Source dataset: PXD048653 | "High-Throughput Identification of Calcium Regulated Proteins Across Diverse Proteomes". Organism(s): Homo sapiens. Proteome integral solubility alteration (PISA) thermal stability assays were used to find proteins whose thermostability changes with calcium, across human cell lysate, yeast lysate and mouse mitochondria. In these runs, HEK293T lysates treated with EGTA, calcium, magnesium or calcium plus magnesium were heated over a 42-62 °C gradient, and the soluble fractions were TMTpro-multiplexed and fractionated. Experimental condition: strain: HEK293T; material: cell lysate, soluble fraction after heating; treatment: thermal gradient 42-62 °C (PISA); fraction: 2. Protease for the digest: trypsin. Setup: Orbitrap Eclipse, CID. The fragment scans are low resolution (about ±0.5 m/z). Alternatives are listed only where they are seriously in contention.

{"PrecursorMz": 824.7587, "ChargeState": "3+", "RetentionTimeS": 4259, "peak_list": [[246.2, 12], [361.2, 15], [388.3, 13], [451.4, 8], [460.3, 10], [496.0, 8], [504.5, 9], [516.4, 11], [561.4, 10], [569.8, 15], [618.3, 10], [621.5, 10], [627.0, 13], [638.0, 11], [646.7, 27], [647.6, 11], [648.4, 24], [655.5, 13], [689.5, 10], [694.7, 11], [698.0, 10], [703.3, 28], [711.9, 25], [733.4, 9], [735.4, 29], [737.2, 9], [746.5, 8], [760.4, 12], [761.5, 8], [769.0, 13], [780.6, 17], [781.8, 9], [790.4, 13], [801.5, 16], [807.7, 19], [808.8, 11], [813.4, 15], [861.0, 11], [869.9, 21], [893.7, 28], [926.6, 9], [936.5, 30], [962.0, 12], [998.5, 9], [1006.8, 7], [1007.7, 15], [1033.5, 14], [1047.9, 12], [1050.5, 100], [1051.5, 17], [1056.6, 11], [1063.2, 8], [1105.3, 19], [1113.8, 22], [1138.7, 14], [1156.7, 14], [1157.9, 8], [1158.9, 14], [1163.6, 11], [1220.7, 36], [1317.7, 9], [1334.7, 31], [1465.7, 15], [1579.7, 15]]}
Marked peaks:
mz,ion
246.2,y2
361.2,y3
460.3,y4
504.5,b6^2
569.8,b7^2
627.0,b8^2
648.4,y6
655.5,b9^2
711.9,b10^2
733.4,y14^2
735.4,y7
769.0,b11^2
780.6,b4
790.4,y15^2
869.9,b13^2
893.7,b5
936.5,y9
1007.7,b6
1033.5,y10-NH3
1050.5,y10
1051.5,y10+i
1056.6,b17^2
1063.2,y17^2
1113.8,y18^2
1138.7,b7
1163.6,y11
1220.7,y12
1317.7,y13-NH3
1334.7,y13
1465.7,y14
1579.7,y15
Leading candidate: FVTK(+304.21)INMNGINNSSGMVDAR (99%)
PTMs: a TMTpro tag on K4 | Precursor error: -1.7 ppm | Intensity explained: 61% | Bond coverage: 15 of 19 | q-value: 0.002 | Species: Homo sapiens | Observed mass: 2471.254 Da | Order not shown by the fragments: F1-V2, N12-S13, G15-M16, A19-R20